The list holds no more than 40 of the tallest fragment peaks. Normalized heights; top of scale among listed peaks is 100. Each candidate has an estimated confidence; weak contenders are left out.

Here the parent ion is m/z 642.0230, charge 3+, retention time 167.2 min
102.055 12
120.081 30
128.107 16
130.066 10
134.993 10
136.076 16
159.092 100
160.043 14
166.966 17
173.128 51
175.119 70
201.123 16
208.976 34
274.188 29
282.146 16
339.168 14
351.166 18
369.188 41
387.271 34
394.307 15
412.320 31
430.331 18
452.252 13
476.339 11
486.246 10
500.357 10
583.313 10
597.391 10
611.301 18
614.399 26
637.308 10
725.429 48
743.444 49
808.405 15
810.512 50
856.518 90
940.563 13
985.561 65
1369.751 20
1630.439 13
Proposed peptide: VTWAPPSSIELT(fo)NLLVR [90%]
Formula: C88H142N22O26 | Intensity explained: 63% | Bonds covered: 9 of 16 | Residues whose order the peaks leave open: V1-T2, W3-I9
Peak identities:
| m/z | ion |
|---|---|
| 159.09 | immonium W |
| 856.52 | y(7) |
| 175.12 | y(1) |
| 985.56 | y(8) |
| 173.13 | a(2) |
| 743.44 | y(6) |
| 725.43 | y(6)-18 |
| 369.19 | b(3)-18 |
| 387.27 | y(3) |
| 274.19 | y(2) |
| 614.40 | y(5) |
| 611.30 | internal PPSSIE |
| 201.12 | b(2) |
| 282.15 | internal PPS |
| 808.41 | b(8)-18 |
| 102.06 | immonium E |
| 500.36 | y(4) |

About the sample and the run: Proteins were subjected to digestion with trypsin. The peptides were measured on Q Exactive HF.